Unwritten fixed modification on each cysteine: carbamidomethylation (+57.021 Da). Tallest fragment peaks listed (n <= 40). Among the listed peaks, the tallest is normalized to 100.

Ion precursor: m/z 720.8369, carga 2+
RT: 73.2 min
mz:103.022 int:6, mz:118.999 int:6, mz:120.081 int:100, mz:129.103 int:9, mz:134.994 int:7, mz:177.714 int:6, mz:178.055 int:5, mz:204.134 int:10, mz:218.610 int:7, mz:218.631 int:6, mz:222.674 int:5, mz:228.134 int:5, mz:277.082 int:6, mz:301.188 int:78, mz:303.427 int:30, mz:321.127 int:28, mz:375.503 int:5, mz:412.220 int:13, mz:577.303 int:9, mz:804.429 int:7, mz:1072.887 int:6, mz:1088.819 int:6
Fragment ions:
204.134  y2+ +GK
301.188  y3+ +P
577.303  y5+ +FE
804.429  y7+ +NL
321.127  b2+ +[+42.0106]-MF
129.103  y1-H2O+
412.220  y4-H2O+
228.134  int(NL)
120.081  Imm-F
Proposed peptides:
  [+42.0106]-MFMNANLFEPGK (good, 90%)
Modified residues: acetylation on the N-terminus | Molecular formula: C65H97N15O18S2 | Cleavages seen: 5 of 11 | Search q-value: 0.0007 | Stretches of unproven order: M1-F2, M3-A5, N6-L7, F8-E9, G11-K12

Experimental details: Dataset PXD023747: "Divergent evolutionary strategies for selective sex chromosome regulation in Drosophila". The sample was obtained from Drosophila virilis. Sample details: treatment: FLAG pull-down of MSL2vir-FLAG; extract: anti-FLAG affinity purification, on-bead tryptic digest. Digest: trypsin. Mass spectrometer: Q Exactive HF. Fragmentation method: HCD.